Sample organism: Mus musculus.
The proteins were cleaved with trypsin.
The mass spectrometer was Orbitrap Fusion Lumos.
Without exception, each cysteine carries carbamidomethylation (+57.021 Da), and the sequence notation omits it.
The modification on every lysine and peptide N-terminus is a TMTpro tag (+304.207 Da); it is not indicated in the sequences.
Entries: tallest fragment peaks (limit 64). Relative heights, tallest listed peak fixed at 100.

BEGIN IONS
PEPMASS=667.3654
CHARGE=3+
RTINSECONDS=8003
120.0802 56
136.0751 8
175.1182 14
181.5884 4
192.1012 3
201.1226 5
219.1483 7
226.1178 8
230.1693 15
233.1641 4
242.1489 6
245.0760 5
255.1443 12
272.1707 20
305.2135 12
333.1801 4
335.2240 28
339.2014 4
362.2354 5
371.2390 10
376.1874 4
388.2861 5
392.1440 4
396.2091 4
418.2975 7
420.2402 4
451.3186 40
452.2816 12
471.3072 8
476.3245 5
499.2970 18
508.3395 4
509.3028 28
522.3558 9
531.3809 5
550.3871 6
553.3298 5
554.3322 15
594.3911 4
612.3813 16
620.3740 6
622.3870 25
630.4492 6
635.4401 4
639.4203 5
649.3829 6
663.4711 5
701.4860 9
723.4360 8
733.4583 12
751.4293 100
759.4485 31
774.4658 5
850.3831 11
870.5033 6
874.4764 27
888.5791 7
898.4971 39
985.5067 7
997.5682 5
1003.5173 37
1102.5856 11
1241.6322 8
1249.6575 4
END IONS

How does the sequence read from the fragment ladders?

The precursor is at m/z 667.3654, its charge is 3+, and its neutral mass is 1999.074 Da.

Stepping through the y ions from the C-terminus, beginning from water plus a proton (19.018):
y1 175.1182: +156.1004 = R
y2 272.1707: +97.0525 = P
y3 371.2390: +99.0683 = V
y4 499.2970: +128.0580 = Q
y5 612.3813: +113.0843 = L/I
y6 759.4485: +147.0672 = F
y7 874.4764: +115.0279 = D
y8 1003.5173: +129.0409 = E
y9 1102.5856: +99.0683 = V
y10 1249.6575: +147.0719 = F
Subtract the last y ion from the whole peptide (MH+): 750.42 = an unresolved gap

b ladder, starting at 1.007 for a proton, read from the N-terminus:
b1 362.2354: +361.2281 = G with the terminal +304.21
b2 509.3028: +147.0674 = F
b3 622.3870: +113.0842 = L/I
b4 751.4293: +129.0423 = E
b5 898.4971: +147.0678 = F
b6 997.5682: +99.0711 = V
b8 1241.6322: +244.0640 = a gap that could be D + E

The peptide matched here is GFLEFVEDFIQVPR; its mass is calculated as 1999.074 Da. The ladders do not distinguish L from I.

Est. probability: 99%
Peak annotations: imm(F) 120.0802, y1 175.1182, internal IQ 242.1489, internal ED 245.0760, y2-NH3 255.1443, y2 272.1707, intact tag 305.2135, b1 362.2354, y3 371.2390, internal EFV 376.1874, internal EDF 392.1440, y4 499.2970, b2 509.3028, a3 594.3911, y5 612.3813, b3 622.3870, a4 723.4360, b4 751.4293, y6 759.4485, a5 870.5033, y7 874.4764, b5 898.4971, y8-H2O 985.5067, b6 997.5682, y8 1003.5173, y9 1102.5856, b8 1241.6322, y10 1249.6575